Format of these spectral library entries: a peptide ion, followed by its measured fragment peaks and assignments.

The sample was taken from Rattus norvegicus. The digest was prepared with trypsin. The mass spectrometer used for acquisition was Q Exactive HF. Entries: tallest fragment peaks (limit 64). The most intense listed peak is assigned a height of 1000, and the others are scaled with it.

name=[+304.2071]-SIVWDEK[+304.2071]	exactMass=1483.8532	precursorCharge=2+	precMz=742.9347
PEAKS
110.07, 166
120.08, 98
136.08, 42
141.10, 32
159.09, 39 [imm W]
169.10, 35
169.13, 79
175.09, 45
175.12, 50
197.13, 55
230.17, 200
232.18, 44
233.18, 66
305.21, 205 [tag ion]
323.23, 116
364.25, 30 [a1]
388.29, 128
392.25, 295 [b1]
451.32, 225 [y1]
461.30, 41
477.34, 78 [a2]
487.32, 44 [b2-H2O]
505.33, 305 [b2]
548.37, 63
562.35, 46 [y2-H2O]
576.40, 62 [a3]
577.33, 52
580.36, 281 [y2]
604.40, 382 [b3]
659.41, 49
695.39, 207 [y3]
726.35, 38
736.38, 91
737.52, 72
754.39, 137
762.48, 47 [a4]
790.48, 134 [b4]
805.44, 44
868.42, 43
881.47, 348 [y4]
885.43, 45
886.43, 111
905.51, 300 [b5]
980.54, 169 [y5]
997.63, 33
999.52, 45
1034.55, 132 [b6]
1052.56, 43
1093.63, 68 [y6]
1099.58, 37
1125.69, 192
1180.66, 80
1210.78, 44
1238.78, 177
1252.69, 45
1255.70, 80
1305.71, 60
1310.73, 105
1323.72, 646
1328.74, 918
1351.86, 69
1458.77, 42
1466.86, 31
1484.86, 1000 [parent]
P(correct): 0.99

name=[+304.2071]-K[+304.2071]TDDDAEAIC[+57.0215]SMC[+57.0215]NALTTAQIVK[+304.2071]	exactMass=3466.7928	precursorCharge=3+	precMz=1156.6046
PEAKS
230.17, 71
305.21, 46 [tag ion]
346.12, 55 [int(C[+57.0215]NA)]
451.32, 502 [y1]
550.39, 529 [y2]
663.47, 328 [y3]
724.22, 45
737.52, 100 [b1]
774.50, 95 [y4-NH3]
791.53, 290 [y4]
862.57, 300 [y5]
953.59, 145 [b3]
963.62, 315 [y6]
1064.66, 442 [y7]
1068.62, 194 [b4]
1177.75, 193 [y8]
1183.65, 352 [b5]
1222.59, 63
1248.79, 84 [y9]
1254.68, 115 [b6]
1298.64, 41
1355.73, 71 [a7]
1362.83, 58 [y10]
1383.73, 578 [b7]
1410.72, 37
1426.77, 81 [a8]
1454.76, 1000 [b8]
1522.86, 69 [y11]
1539.85, 79 [a9]
1549.84, 40 [b9-H2O]
1567.85, 738 [b9]
1636.87, 112 [y12-NH3]
1699.88, 120 [a10]
1705.89, 108
1723.91, 125 [y13-NH3]
1727.88, 333 [b10]
1786.91, 45 [a11]
1796.90, 210 [b11-H2O]
1814.91, 289 [b11]
1917.95, 51 [a12]
1927.94, 142 [b12-H2O]
1945.95, 146 [b12]
1962.98, 39
2014.97, 75
2077.98, 119 [a13]
2105.98, 167 [b13]
2129.02, 71
2192.03, 59 [a14]
2202.01, 57 [b14-H2O]
2220.02, 460 [b14]
2246.06, 50
2263.06, 69 [a15]
2273.04, 94 [b15-H2O]
2291.06, 673 [b15]
2359.12, 50
2376.15, 37 [a16]
2386.12, 64 [b16-H2O]
2404.14, 193 [b16]
2487.18, 94 [b17-H2O]
2505.19, 49 [b17]
2570.21, 52
2588.23, 75 [b18-H2O]
2659.26, 40 [b19-H2O]
3310.68, 53
P(correct): 0.99

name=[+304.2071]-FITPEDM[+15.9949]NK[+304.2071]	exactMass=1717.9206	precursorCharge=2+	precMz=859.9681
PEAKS
110.07, 295
120.08, 126 [imm F]
138.06, 106
156.08, 557
230.11, 110
230.17, 235
232.18, 60
233.18, 112
269.16, 124
305.21, 271 [tag ion]
323.23, 107
358.17, 57
388.29, 96
404.28, 110
424.29, 185 [a1]
433.27, 205
451.32, 206 [y1]
452.28, 491 [b1]
537.37, 57 [a2]
538.35, 58
565.37, 442 [b2]
622.39, 53
638.42, 76 [a3]
647.37, 69
648.40, 228 [b3-H2O]
666.42, 466 [b3]
712.40, 88 [y3]
763.43, 86 [y4-CH4SO]
834.57, 169
892.52, 99
989.52, 545 [b6-H2O]
1007.54, 214 [b6]
1046.65, 219
1053.52, 224 [y6]
1090.57, 206 [y7-CH4SO]
1154.57, 103 [b7]
1203.65, 99 [y8-CH4SO]
1262.72, 132
1267.65, 54 [y8]
1285.75, 106
1334.77, 63
1350.73, 62
1390.78, 112
1405.74, 65
1425.77, 75
1463.84, 53
1473.82, 123
1480.79, 120
1491.84, 352
1493.79, 467
1499.81, 666
1534.87, 67
1544.86, 220
1558.78, 130
1562.87, 775
1563.83, 59
1564.80, 73
1583.89, 127
1654.93, 1000
1681.94, 118
1709.94, 669
1718.01, 160
1823.02, 197
1951.08, 98
P(correct): 0.99

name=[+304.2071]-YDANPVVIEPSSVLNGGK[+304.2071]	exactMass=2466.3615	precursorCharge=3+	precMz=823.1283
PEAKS
110.07, 36
120.08, 67
136.08, 131 [imm Y]
169.13, 91 [int(PV-CO)]
175.12, 34
185.16, 28
197.13, 38 [int(PV)]
230.17, 37
243.13, 32 [int(IE)]
254.11, 60
296.20, 32 [int(PVV)]
305.21, 37 [tag ion]
323.23, 42
353.18, 40
371.19, 32 [int(PSSV)]
440.28, 38 [a1]
451.32, 83 [y1]
508.34, 73 [y2]
561.33, 131
565.36, 183 [y3]
583.30, 69 [b2]
600.27, 56
645.36, 26
654.34, 105 [b3]
662.38, 35 [y4-NH3]
679.41, 219 [y4]
696.40, 63
724.40, 253
740.39, 28 [a4]
767.38, 56
768.39, 1000 [b4]
775.46, 30 [y5-NH3]
786.33, 78
792.49, 197 [y5]
837.48, 113
865.44, 257 [b5]
891.56, 32 [y6]
899.42, 66
919.49, 48
936.51, 114 [a6]
947.48, 34 [b6-NH3]
964.51, 386 [b6]
978.59, 31 [y7]
980.58, 36
1003.53, 28
1012.50, 56
1063.58, 294 [b7]
1093.67, 31
1145.65, 60 [y9-NH3]
1162.68, 300 [y9]
1176.66, 80 [b8]
1205.58, 28
1221.73, 44
1285.62, 38
1291.72, 27 [y10]
1302.64, 101
1305.71, 93 [b9]
1350.77, 47
1479.81, 54
1683.90, 51
1752.92, 47
1853.97, 41
1880.94, 37
1951.98, 26
P(correct): 0.99

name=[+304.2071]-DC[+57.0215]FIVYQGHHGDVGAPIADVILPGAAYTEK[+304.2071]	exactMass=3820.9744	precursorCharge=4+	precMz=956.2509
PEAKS
136.08, 11 [imm Y]
155.08, 31 [int(PG)]
183.15, 44 [int(PI-CO)]
211.14, 25 [int(PI)]
226.12, 61 [int(GAP)]
230.17, 11
269.16, 17
276.06, 15
282.18, 18 [int(API)]
297.16, 51 [int(PGAA)]
332.12, 14
397.21, 151 [int(PIAD)]
423.13, 26
432.22, 23
451.32, 79 [y1]
460.22, 19 [int(PGAAY)]
496.28, 16 [int(PIADV)]
536.22, 14
580.36, 75 [y2]
681.41, 143 [y3]
809.89, 11 [b11^2]
826.46, 11 [y13^2]
844.47, 123 [y4]
915.51, 75 [y5]
986.55, 20 [y6]
1043.57, 38 [y7]
1102.56, 18 [b6]
1122.61, 33 [y8-H2O]
1127.52, 11
1140.62, 451 [y8]
1228.60, 92 [b20^2]
1253.71, 53 [y9]
1287.64, 12 [b8]
1326.65, 12
1396.70, 11 [a9]
1424.70, 41 [b9]
1533.76, 13 [a10]
1561.75, 47 [b10]
1722.85, 35
1733.80, 104 [b12]
1804.88, 23 [a13]
1821.92, 47
1832.87, 97 [b13]
1845.90, 21
1871.88, 18 [b14-H2O]
1889.89, 164 [b14]
1932.94, 107 [a15]
1942.92, 77 [b15-H2O]
1960.93, 1000 [b15]
2057.98, 133 [b16]
2082.07, 13
2143.07, 58 [a17]
2171.07, 137 [b17]
2242.10, 95 [b18]
2339.12, 48 [b19-H2O]
2357.13, 882 [b19]
2410.19, 11
2428.20, 56 [a20]
2438.18, 16 [b20-H2O]
2456.20, 43 [b20]
2541.29, 17 [a21]
2569.28, 86 [b21]
2682.37, 29 [b22]
3821.05, 18
P(correct): 0.99